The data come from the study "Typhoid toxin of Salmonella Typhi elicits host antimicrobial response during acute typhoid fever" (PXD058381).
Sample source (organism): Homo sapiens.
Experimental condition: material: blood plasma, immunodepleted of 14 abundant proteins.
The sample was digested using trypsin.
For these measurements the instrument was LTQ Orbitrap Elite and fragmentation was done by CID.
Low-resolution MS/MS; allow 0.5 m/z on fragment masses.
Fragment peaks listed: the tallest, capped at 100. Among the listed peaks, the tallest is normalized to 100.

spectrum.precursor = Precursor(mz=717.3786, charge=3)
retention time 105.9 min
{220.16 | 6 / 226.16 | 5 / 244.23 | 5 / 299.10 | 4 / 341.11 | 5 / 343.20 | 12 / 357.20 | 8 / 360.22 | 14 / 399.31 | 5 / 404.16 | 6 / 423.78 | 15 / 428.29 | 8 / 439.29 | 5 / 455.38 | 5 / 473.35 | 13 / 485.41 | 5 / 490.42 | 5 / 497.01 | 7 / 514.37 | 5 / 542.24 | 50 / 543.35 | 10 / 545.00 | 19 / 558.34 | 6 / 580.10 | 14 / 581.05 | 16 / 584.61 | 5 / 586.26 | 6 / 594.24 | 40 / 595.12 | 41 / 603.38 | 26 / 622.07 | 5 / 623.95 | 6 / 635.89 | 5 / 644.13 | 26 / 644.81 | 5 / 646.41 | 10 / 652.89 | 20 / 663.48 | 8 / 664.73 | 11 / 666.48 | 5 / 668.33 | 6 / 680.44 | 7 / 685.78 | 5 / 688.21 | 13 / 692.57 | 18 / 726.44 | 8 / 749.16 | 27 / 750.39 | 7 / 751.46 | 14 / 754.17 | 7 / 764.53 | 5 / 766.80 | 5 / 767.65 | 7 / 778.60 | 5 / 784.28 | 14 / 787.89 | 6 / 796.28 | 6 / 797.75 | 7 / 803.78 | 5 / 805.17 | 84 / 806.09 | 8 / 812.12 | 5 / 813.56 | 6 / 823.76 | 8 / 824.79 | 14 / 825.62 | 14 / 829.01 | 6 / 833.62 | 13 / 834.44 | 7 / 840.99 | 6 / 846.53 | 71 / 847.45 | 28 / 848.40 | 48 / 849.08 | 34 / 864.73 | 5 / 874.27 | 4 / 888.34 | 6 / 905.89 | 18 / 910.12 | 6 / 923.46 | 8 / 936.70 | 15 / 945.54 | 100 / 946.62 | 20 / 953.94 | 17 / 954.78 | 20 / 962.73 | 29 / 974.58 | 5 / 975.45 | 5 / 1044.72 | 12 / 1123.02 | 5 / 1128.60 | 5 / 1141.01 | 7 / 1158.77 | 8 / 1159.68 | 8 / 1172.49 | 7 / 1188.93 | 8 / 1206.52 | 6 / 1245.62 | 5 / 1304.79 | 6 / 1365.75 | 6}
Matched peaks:
y2 244.23
y3 357.20
y4 485.41
y7 846.53
y8 945.54
y8 2+ 473.35
y9 1044.72
y10 1158.77
y10 2+ 580.10
y12 2+ 692.57
y14 2+ 805.17
y15 2+ 848.40
y16 2+ 905.89
y17 2+ 962.73
b3 341.11
b4 455.38
b5 542.24
b11 2+ 603.38
b12 1304.79
b12 2+ 652.89
b13 2+ 726.44
b14 2+ 784.28
b15 2+ 833.62
y2-H2O 226.16
b10-H2O 2+ 545.00
b11-H2O 2+ 594.24
y11 2+ or b12-H2O 2+ 644.13
b5 isotope 543.35
y7 isotope 847.45
y8 isotope 946.62
Likeliest peptide: (+27.99)-VVNNSPQPQNVVFDVQIPK
Match confidence: favoured, 80%
Alternatives: none